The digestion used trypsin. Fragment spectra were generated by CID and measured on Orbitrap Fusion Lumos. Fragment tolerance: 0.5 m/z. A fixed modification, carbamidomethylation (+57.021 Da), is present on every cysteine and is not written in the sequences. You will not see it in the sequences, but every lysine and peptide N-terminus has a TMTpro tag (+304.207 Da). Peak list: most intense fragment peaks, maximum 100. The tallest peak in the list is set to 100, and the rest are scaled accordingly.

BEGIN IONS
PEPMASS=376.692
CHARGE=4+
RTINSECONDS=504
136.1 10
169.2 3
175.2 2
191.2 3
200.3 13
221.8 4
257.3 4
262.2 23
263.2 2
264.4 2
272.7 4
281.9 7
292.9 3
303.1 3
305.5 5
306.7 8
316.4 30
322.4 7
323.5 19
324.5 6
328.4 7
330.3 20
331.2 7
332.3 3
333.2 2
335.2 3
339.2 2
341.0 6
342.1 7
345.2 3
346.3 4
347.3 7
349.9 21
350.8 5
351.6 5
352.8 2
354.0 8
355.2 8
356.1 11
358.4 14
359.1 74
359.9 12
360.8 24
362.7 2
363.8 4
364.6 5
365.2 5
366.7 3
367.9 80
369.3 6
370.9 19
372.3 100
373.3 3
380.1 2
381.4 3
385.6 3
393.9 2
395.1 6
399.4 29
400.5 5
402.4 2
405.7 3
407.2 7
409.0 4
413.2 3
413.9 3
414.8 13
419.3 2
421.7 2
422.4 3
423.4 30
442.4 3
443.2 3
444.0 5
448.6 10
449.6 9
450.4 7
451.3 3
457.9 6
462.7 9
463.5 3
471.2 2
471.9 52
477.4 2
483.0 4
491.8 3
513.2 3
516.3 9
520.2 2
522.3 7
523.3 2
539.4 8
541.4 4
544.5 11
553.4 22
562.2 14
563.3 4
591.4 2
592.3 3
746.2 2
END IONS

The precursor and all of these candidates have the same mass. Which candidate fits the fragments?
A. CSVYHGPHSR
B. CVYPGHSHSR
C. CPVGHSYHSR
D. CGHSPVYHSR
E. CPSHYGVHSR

CGHSPVYHSR, option D. b and y ions matched to peaks: 10 for A, 11 for B, 15 for C, 22 for D and 13 for E.

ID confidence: 0.99
Ions assigned: 136.1 = Imm-Y | 175.2 = y1 | 200.3 = y3++ | 262.2 = y2 | 330.3 = b3++ | 370.9 = y6-H2O++ | 372.3 = precursor-H2O++++ | 399.4 = y3 | 400.5 = y3 M+1 | 423.4 = y7++ | 462.7 = b6-H2O++ | 471.9 = b6++ | 522.3 = b2 | 523.3 = b2 M+1 | 553.4 = b7++ | 562.2 = y4 | 563.3 = y4 M+1